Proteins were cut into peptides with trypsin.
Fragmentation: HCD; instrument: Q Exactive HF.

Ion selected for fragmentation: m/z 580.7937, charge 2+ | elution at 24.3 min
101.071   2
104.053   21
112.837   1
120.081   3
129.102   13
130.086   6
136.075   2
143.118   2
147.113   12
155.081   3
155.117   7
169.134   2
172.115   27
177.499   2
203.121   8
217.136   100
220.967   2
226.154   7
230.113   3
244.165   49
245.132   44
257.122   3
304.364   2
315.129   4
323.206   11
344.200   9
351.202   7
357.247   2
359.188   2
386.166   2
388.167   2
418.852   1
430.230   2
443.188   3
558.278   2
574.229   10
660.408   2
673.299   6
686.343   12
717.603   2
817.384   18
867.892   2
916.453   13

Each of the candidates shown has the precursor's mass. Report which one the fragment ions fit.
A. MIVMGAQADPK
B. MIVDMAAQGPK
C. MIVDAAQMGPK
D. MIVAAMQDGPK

Option A. Matched b and y fragment ions: 10 for A, 6 for B, 6 for C and 6 for D.

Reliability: 99%
Peaks accounted for:
Imm-Q: 101.07
Imm-M: 104.05
y1-H2O: 129.10
y1-NH3: 130.09
y1: 147.11
a2: 217.14
y2-H2O: 226.15
y2: 244.17
b2: 245.13
GAQ internal: 257.12
QAD internal: 315.13
b3: 344.20
y3: 359.19
AQAD internal: 386.17
MGAQ internal: 388.17
y4: 430.23
y5: 558.28
y7: 686.34
y8: 817.38
y9: 916.45